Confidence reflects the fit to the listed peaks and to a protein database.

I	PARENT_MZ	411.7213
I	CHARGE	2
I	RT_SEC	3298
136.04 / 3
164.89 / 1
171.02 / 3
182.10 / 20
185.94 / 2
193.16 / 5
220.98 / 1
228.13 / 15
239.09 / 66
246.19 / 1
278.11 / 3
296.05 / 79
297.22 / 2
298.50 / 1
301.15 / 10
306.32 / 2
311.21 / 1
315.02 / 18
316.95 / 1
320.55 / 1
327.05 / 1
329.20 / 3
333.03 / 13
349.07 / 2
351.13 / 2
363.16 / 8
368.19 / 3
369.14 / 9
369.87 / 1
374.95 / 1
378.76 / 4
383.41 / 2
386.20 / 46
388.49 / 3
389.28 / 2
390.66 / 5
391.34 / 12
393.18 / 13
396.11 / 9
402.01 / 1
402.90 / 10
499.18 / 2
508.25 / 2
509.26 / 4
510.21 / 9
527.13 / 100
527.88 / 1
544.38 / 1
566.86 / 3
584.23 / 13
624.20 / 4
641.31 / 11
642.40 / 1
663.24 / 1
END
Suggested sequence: LSNVLGGY
Estimated probability: 95%
Mods: none
Molecular formula: C37H59N9O12
Calculated monoisotopic mass: 821.4283 Da
Explained intensity: 65%
Bonds covered: 4 of 7
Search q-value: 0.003
From protein: Major ampullate spidroin 3C variant 1 (MaSp3C1, A0A8X6USJ2)
Protein positions: 2672-2679
Organism: Nephila pilipes
Neutral mass: 821.428 Da
Specificity: one end was not made by the enzyme
Assignments:
- 182.10: y1 +Y
- 239.09: y2 +G
- 296.05: y3 +G
- 315.02: b3 +LSN
- 527.13: b5 +VL
- 584.23: b6 +G
- 641.31: b7 +G
- 278.11: y3-H2O
- 396.11: b4-H2O
- 509.26: b5-H2O
- 510.21: b5-NH3
- 624.20: b7-NH3
- 499.18: a5
- 402.90: prec-H2O 2+
- 136.04: immonium Y
- 642.40: b7 M+1

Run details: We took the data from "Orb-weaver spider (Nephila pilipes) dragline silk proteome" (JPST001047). The material is from Nephila pilipes. The digesting enzyme was trypsin. For these measurements the instrument was LTQ Orbitrap. Fragments were measured at unit resolution, so match them within 0.5 m/z.